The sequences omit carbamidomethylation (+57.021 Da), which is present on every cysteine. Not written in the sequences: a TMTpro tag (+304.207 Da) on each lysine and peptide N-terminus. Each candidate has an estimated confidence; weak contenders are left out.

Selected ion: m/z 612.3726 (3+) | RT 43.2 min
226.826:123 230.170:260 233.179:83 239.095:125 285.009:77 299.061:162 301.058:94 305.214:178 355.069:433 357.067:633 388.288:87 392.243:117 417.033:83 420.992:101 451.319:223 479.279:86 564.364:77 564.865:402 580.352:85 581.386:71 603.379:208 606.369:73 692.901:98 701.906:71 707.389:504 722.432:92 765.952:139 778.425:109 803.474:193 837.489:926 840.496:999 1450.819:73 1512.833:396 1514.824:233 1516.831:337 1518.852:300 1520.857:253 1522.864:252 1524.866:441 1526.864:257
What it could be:
1) SSLDASSKK - 99%
PTMs: only the fixed ones | Calculated monoisotopic mass: 1834.0982 Da | Precursor error: -1.2 ppm | Share of listed intensity explained: 21% | Bond coverage: 5 of 8 | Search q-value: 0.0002 | Protein: Peptidoglycan-associated lipoprotein (pal, Q6MQ51) | Order not fixed by the main ion series: L3-D4, S6-K8
Explained peaks: [(451.319, "y1"), (564.865, "y5 2+"), (722.432, "y8 2+"), (392.243, "b1"), (479.279, "b2"), (707.389, "b4"), (778.425, "b5"), (692.901, "b8 2+"), (564.364, "a3"), (606.369, "precursor-H2O 3+"), (305.214, "whole tag")]

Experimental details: The biological source of the sample is Bdellovibrio bacteriovorus HD100. The sample: strain: HD100 and K-12 MG1655; material: cell pellet; genotype: wild type; medium: Ca/HEPES buffer. The protease here was trypsin. Data were collected on Orbitrap Fusion Lumos.